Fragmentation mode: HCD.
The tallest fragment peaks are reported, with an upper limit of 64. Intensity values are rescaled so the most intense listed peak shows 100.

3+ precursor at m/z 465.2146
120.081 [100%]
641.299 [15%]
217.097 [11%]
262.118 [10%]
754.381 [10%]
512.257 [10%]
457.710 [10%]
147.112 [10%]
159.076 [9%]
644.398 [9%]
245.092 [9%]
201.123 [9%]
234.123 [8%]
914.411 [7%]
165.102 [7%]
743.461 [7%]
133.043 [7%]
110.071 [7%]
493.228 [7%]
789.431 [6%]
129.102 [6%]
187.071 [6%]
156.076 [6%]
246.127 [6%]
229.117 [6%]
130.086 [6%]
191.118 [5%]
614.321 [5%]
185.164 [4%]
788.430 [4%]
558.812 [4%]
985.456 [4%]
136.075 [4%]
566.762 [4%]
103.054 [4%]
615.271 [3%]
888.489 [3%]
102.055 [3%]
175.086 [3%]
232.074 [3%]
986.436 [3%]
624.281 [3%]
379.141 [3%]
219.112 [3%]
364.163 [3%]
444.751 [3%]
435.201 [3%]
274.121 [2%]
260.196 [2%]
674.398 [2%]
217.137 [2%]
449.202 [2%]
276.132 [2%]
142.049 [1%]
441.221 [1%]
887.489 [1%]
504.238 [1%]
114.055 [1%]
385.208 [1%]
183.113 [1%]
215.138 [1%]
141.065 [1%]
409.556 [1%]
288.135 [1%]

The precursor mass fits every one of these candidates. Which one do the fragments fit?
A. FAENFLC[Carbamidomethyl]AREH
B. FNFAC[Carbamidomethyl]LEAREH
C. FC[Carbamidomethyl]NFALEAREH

Pick B, FNFAC[Carbamidomethyl]LEAREH. Looking at matched b and y ions, we get 4 for A, 11 for B and 5 for C.

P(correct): 99%
Fragment ions: 120.08 is immonium F, 641.30 is y5, 262.12 is b2, 754.38 is y6, 512.26 is y4, 457.71 is y7++, 245.09 is b2-NH3, 234.12 is a2, 914.41 is y7, 133.04 is immonium C(cam), 110.07 is immonium H, 493.23 is y8++, 156.08 is y1, 246.13 is int C[Carbamidomethyl]L-CO, 191.12 is int FA-CO, 985.46 is y8, 566.76 is y9++, 615.27 is y10-NH3++, 102.06 is immonium E, 232.07 is int AC[Carbamidomethyl], 379.14 is int FAC[Carbamidomethyl], 219.11 is int FA, 274.12 is int C[Carbamidomethyl]L, 441.22 is y3